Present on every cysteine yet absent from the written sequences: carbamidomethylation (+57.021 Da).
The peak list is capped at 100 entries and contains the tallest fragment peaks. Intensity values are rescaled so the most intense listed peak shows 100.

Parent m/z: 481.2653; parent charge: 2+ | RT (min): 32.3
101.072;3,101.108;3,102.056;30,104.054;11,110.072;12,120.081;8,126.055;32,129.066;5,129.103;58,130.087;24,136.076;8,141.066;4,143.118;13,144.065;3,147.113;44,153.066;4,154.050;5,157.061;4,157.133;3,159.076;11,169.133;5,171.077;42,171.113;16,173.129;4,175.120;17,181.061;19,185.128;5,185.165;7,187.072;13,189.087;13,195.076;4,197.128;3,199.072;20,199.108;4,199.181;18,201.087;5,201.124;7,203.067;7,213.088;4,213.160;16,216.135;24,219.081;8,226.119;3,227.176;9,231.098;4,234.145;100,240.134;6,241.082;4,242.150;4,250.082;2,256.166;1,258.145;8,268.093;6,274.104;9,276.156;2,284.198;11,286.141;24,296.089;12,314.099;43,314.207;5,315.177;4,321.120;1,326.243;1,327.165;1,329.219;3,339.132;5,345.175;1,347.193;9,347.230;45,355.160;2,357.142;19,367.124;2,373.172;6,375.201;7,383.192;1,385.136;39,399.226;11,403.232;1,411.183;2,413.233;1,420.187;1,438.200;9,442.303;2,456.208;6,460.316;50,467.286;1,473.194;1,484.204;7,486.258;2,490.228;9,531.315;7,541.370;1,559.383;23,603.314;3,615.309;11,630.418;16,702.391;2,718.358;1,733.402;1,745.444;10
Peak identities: 147.11 y1 | 234.15 y2 | 347.23 y3 | 460.32 y4 | 559.38 y5 | 630.42 y6 | 745.44 y7 | 615.31 b6 | 129.10 y1-H2O | 130.09 y1-NH3 | 216.14 y2-H2O | 329.22 y3-H2O | 442.30 y4-H2O | 541.37 y5-H2O | 199.07 b2-H2O | 314.10 b3-H2O | 385.14 b4-H2O | 484.20 b5-H2O | 102.06 a1 | 189.09 a2 | 143.12 AV-CO internal | 159.08 DA-CO internal | 171.11 AV internal | 173.13 LS-CO internal | 185.17 VL-CO internal | 187.07 DA internal | 199.18 LL-CO internal | 201.12 LS internal | 203.07 SD internal | 213.16 VL internal | 227.18 LL internal | 274.10 SDA internal | 284.20 AVL internal | 286.14 DAV internal | 314.21 LLS internal | 326.24 VLL internal | 373.17 SDAV internal | 399.23 DAVL internal | 101.11 imm. K
Top hit: ESDAVLLSK
Probability correct: 0.99
Formula: C41H72N10O16
Calculated mass: 960.5128 Da
Share of listed intensity explained: 67%
Backbone bonds with an ion: 7 of 8
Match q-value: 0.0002
Source protein: Fibronectin type-III domain-containing protein (HMPREF9195_00686, A0AA87NTW4)
Location: 246-254
Measured neutral mass: 960.516 Da

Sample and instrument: Recorded for this sample: material: cell pellet. The digesting enzyme was trypsin. Analysis was carried out on Q Exactive.